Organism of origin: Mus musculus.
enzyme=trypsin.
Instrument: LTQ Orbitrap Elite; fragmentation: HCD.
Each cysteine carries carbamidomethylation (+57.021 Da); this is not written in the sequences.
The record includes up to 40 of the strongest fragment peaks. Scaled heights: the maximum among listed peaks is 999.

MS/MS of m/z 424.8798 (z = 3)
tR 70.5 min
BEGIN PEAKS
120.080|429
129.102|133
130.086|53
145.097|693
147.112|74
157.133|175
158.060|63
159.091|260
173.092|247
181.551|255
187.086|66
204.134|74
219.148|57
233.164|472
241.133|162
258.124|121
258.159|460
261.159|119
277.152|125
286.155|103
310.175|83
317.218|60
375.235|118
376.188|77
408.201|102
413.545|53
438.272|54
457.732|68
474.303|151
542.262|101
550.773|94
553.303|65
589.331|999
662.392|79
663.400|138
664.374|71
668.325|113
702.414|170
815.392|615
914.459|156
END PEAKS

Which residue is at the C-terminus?
It is lysine (K).

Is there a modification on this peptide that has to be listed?
Nope.

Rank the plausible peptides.
TAWVFDDKYK
Match probability: 99%

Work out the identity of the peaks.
[(120.080, "immonium F"), (129.102, "y1-H2O+"), (130.086, "y1-NH3+"), (145.097, "a2+"), (147.112, "y1+"), (159.091, "immonium W"), (173.092, "b2+"), (258.124, "int(AW)"), (258.159, "int(WV-CO)"), (277.152, "y4++"), (286.155, "int(WV)"), (310.175, "y2+"), (408.201, "y6++"), (438.272, "y3+"), (457.732, "y7++"), (542.262, "y8-NH3++"), (550.773, "y8++"), (553.303, "y4+"), (668.325, "y5+"), (815.392, "y6+"), (914.459, "y7+")]

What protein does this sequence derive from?
Eukaryotic translation initiation factor 2 subunit 1 (Eif2s1, Q6ZWX6), residues 134 to 143.